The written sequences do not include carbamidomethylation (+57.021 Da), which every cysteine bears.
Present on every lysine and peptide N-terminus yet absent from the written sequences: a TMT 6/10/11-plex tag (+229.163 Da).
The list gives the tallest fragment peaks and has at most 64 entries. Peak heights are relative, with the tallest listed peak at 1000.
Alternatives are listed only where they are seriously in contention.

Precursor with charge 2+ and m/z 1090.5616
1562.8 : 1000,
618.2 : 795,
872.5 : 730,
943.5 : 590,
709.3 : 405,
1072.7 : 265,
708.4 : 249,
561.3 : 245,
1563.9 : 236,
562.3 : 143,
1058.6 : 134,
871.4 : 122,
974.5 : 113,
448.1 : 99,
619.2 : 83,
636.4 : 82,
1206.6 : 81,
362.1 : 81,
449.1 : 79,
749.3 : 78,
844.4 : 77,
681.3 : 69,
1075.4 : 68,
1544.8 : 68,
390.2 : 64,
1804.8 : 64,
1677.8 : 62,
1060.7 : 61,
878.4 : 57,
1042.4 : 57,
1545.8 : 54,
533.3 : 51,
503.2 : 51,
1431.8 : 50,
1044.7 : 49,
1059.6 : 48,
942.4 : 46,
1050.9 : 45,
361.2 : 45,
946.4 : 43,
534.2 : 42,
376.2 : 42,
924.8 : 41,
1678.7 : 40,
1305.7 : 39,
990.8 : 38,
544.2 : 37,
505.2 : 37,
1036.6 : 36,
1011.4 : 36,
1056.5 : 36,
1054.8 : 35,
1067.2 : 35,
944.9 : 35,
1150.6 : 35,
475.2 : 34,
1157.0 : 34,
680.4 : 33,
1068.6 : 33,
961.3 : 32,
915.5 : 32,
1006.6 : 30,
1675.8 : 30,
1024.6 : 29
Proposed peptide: CLDPCVISQEIMEK (prob. 99%)
Modified residues: only the fixed ones
Elemental formula: C87[13C]8H160N20[15N]2O29S3
Share of listed intensity explained: 42%
Backbone bonds with an ion: 11 of 13
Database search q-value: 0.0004
Protein: Complement factor H-related protein 2 (CFHR2, P36980)
Location: 203-216
Species: Homo sapiens
Precursor neutral mass: 2179.109 Da
Order not shown by the fragments: P4-C5, I7-S8
Peak assignments: 376.2 [y1]; 505.2 [y2]; 636.4 [y3]; 749.3 [y4]; 878.4 [y5]; 1006.6 [y6]; 1206.6 [y8]; 1305.7 [y9]; 1562.8 [y11]; 1677.8 [y12]; 390.2 [b1]; 503.2 [b2]; 618.2 [b3]; 974.5 [b6]; 1431.8 [b10]; 1675.8 [b12]; 1804.8 [b13]; 362.1 [a1]; 475.2 [a2]; 946.4 [a6]; 619.2 [b3 M+1]; 1563.9 [y11 M+1]; 1678.7 [y12 M+1]

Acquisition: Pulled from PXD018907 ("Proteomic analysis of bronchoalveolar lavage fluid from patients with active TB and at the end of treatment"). Taxonomy: Homo sapiens. BALF supernatant filtered, concentrated, albumin/IgG depleted, acetone precipitated, FASP trypsin digestion, TMT 10-plex labelling, pooled, C18 StageTip high-pH fractionation (10 fractions); nanoLC C18, Orbitrap Fusion Lumos, positive DDA SPS-MS3. The sample: material: bronchoalveolar lavage fluid supernatant; mixed groups: active TB pretreatment and end of treatment in one TMT set; extract: albumin and IgG depleted, C18 StageTip fractionated peptides; fraction: fraction 5. Proteolytic enzyme: trypsin. Mass spectrometer Orbitrap Fusion Lumos, fragmentation CID. Fragment m/z values are accurate only to about 0.5.